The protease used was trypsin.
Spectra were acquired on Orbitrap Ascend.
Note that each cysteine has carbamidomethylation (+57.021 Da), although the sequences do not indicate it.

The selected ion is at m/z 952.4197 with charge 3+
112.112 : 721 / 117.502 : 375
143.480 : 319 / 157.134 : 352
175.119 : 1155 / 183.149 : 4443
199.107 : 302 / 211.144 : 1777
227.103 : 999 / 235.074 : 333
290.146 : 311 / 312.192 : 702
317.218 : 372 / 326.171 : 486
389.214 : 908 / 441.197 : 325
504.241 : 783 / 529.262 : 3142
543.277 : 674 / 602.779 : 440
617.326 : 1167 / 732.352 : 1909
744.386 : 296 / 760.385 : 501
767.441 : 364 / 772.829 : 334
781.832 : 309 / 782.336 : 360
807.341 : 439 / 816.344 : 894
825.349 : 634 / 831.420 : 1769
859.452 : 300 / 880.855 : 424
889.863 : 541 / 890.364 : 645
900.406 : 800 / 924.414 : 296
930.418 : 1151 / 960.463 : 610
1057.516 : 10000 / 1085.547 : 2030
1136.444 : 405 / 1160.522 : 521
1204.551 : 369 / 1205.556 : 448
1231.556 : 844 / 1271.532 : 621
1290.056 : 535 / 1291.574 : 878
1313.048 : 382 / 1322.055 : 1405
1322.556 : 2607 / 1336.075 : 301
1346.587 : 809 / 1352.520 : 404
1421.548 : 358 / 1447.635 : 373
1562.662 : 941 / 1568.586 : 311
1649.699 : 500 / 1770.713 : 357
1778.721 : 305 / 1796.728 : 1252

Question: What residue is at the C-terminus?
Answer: Arginine, R.

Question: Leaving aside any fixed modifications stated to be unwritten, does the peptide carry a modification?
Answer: Yes, it bears dimethylation on the N-terminus and oxidation on M16.

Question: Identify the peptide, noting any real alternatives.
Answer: [Dimethyl]-ALTSDDDRPYADTDSM[Oxidation]PEVDLDVDR (prob. 0.85); else other (prob. 0.15)

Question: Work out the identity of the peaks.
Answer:
ion	m/z
y1	175.119
internal PE-CO	199.107
internal PE	227.103
internal SM[Oxidation]	235.074
y2	290.146
internal PEV	326.171
y3	389.214
internal PEVD	441.197
y4	504.241
y9 2+	529.262
y10 2+	602.779
y5	617.326
y6	732.352
y7	831.420
y8	960.463
y9	1057.516
y10	1204.551
y10 13C	1205.556
y22 2+	1271.532
y23-CH4SO 2+	1290.056
y11	1291.574
y23-H2O 2+	1313.048
y23 2+	1322.055
y23 2+ 13C	1322.556